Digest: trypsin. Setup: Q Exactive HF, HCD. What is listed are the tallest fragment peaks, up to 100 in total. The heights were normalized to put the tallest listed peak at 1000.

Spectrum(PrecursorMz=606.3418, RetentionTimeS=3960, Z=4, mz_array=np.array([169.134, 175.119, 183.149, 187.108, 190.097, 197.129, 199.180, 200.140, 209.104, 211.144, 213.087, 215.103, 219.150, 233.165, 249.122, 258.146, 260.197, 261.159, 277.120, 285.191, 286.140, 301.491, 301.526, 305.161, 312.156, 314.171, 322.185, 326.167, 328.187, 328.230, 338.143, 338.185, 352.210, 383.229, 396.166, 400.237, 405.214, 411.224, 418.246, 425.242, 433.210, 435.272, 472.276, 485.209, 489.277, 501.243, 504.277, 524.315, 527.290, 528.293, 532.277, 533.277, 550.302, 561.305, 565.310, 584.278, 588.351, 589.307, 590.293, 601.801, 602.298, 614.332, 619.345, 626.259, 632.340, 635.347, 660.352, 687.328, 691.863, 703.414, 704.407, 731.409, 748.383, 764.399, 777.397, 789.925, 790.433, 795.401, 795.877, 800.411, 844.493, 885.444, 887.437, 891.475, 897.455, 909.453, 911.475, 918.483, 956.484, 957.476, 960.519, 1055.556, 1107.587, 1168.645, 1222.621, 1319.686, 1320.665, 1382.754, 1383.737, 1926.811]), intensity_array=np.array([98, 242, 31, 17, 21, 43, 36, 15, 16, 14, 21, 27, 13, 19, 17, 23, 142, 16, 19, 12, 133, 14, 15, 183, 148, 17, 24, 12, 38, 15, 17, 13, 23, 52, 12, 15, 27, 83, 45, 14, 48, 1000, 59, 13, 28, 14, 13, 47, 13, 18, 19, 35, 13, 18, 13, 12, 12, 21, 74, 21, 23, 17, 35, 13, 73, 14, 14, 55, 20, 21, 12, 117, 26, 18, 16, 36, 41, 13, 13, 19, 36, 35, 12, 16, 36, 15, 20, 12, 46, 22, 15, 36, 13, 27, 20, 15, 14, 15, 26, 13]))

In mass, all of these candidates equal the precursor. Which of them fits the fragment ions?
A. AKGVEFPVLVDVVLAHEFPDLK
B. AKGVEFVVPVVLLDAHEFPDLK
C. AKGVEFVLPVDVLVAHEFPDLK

Select C (AKGVEFVLPVDVLVAHEFPDLK). Ion matches (b and y): 11 for A, 9 for B and 14 for C.

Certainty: 99%
Fragment assignments:
  200.140 b2
  260.197 y2
  472.276 y4
  614.332 b6-H2O
  619.345 y5
  632.340 b6
  691.863 y12²⁺
  703.414 a7
  731.409 b7
  748.383 y6
  789.925 y14²⁺
  790.433 y14²⁺+i
  844.493 b8
  885.444 y7
  956.484 y8
  1055.556 y9
  1168.645 y10